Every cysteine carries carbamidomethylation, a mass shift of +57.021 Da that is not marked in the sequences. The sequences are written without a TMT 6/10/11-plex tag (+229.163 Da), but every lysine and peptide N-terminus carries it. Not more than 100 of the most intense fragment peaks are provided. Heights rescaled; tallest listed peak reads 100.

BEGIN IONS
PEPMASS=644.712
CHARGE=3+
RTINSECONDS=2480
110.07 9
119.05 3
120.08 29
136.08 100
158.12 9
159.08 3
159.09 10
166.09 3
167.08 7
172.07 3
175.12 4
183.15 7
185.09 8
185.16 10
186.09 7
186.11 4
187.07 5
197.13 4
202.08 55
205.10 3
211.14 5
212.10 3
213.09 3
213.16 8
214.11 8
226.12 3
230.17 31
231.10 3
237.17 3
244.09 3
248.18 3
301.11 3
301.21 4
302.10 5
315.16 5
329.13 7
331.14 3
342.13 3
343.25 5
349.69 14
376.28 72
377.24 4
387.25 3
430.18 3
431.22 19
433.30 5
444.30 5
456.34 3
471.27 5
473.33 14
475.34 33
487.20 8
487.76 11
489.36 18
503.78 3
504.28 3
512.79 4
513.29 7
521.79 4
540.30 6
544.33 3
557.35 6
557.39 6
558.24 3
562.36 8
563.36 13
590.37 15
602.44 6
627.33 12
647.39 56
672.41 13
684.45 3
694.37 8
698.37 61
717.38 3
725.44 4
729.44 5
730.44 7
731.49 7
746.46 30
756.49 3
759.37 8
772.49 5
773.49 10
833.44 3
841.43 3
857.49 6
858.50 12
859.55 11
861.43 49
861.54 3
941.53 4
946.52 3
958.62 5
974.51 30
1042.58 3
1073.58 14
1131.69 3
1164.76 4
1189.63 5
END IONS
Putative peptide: APDNAYLVIVGDVK
Posterior probability: 99%
Lower-ranked matches: none
Molecular formula: C83[13C]8H148N18[15N]2O25 | Theoretical neutral mass: 1931.1134 Da | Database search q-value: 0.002 | Measured neutral mass: 1931.114 Da | Termini: one end was not made by the enzyme | Order not fixed by the main ion series: P2-D3
Peak annotations: [(136.08, "imm. Y"), (185.09, "internal PD-CO"), (185.16, "internal LV-CO"), (186.09, "internal NA"), (213.09, "internal PD"), (213.16, "internal LV"), (230.17, "cleaved tag"), (301.11, "internal DNA"), (301.21, "b1"), (376.28, "y1"), (475.34, "y2"), (513.29, "b3"), (590.37, "y3"), (627.33, "b4"), (647.39, "y4"), (698.37, "b5"), (729.44, "y5-NH3"), (746.46, "y5"), (833.44, "a6"), (859.55, "y6"), (861.43, "b6"), (946.52, "a7"), (958.62, "y7"), (974.51, "b7"), (1073.58, "b8")]

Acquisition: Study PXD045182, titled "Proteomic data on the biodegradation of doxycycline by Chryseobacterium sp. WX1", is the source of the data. Sample organism: Chryseobacterium sp. P567. Experimental condition: strain: WX1; material: cells; time: 24 h; medium: doxycycline degradation medium. Peptides were generated by digestion with trypsin. Instrument: Orbitrap Exploris 480 (fragmentation by HCD).